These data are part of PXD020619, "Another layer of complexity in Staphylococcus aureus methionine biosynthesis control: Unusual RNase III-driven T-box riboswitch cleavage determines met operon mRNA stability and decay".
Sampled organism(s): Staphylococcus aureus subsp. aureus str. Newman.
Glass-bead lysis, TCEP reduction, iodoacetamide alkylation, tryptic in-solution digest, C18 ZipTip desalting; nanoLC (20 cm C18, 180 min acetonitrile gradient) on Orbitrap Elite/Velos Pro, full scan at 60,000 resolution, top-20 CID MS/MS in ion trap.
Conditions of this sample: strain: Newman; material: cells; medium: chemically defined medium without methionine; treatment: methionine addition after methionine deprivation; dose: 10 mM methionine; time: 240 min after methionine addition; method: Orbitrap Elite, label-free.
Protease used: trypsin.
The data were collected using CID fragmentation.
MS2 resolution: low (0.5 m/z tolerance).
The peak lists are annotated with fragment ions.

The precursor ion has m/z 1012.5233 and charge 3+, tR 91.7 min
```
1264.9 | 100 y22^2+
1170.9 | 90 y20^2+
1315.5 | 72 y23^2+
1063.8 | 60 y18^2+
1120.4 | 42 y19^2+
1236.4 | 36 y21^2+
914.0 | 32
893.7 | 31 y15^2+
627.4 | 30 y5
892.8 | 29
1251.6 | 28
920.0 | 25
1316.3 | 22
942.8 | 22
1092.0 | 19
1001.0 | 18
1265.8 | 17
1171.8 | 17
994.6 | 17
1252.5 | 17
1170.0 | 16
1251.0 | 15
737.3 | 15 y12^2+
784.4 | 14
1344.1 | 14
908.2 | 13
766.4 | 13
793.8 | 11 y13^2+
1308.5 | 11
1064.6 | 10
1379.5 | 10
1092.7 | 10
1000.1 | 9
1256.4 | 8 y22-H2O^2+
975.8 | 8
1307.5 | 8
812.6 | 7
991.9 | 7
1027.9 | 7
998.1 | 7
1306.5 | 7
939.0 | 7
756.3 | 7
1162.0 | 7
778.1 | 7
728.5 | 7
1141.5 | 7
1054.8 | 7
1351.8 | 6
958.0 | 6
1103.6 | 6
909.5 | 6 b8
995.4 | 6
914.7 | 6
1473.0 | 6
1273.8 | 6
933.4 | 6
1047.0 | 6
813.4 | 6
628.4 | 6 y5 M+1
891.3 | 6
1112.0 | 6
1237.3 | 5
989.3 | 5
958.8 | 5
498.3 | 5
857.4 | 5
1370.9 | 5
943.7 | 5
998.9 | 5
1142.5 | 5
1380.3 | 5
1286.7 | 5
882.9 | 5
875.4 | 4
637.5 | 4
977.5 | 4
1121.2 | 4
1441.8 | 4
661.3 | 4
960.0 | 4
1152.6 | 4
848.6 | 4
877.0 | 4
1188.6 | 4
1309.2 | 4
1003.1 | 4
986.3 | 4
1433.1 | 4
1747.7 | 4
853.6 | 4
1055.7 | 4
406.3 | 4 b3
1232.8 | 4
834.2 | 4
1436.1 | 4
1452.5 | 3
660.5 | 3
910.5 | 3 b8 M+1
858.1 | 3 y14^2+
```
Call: YNQTGMTLNQVAQIQAGLQYK[+58.0055]PQVQR
Conf.: 0.35
Next best: YNQTGMTLNQVAQLQAGLQYK[+58.0055]PQVQR, probability 0.35
The I/L forms fit the peaks equally well.